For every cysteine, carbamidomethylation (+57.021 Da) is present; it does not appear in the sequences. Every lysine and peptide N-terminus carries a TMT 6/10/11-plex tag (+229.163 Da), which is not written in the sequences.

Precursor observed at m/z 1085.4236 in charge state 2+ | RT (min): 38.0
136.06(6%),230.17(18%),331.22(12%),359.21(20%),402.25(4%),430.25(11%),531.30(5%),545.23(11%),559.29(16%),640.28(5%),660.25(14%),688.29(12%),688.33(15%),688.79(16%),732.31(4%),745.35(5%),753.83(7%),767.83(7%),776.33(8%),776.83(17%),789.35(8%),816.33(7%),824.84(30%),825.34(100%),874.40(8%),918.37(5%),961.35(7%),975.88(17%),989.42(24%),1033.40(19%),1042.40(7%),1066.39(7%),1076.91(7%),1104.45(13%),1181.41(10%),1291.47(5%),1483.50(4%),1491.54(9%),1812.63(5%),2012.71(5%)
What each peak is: 230.17 [whole tag], 331.22 [a1], 359.21 [b1], 402.25 [a2], 430.25 [b2], 531.30 [a3], 559.29 [b3], 688.29 [b10²⁺], 688.33 [b4], 688.79 [b10²⁺ 13C], 745.35 [b5], 824.84 [b13²⁺], 874.40 [b6], 989.42 [b7], 1066.39 [y10], 1076.91 [precursor-NH3²⁺], 1104.45 [b8], 1181.41 [y11]
Peptide call: EAEEGEDDRDSAN[+0.9840]GEDDS
Confidence in the match: weak
Competing matches: none close
Neutral mass: 2168.833 Da

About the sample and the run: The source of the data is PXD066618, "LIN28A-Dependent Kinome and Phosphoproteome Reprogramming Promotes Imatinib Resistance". Species sampled: Homo sapiens. The study compares the proteome and phosphoproteome of the K562 chronic myeloid leukemia cell line with an imatinib-resistant derivative (ImR), cultured with or without imatinib, to find mediators of tyrosine kinase inhibitor resistance. Further TMT plexes compare ImR cells with LIN28A shRNA knockdown against scrambled control, and K562 cells overexpressing LIN28A against empty vector. Each run is a high-pH fraction of one multiplexed TMT-11plex pool, so conditions are mixed within each run. Conditions of this sample: material: cells; medium: IMDM with GlutaMAX and 10% fetal bovine serum; extract: pSer/pThr phosphopeptides (Ti4+-IMAC). Digested with trypsin. Measured on Q Exactive Plus (HCD).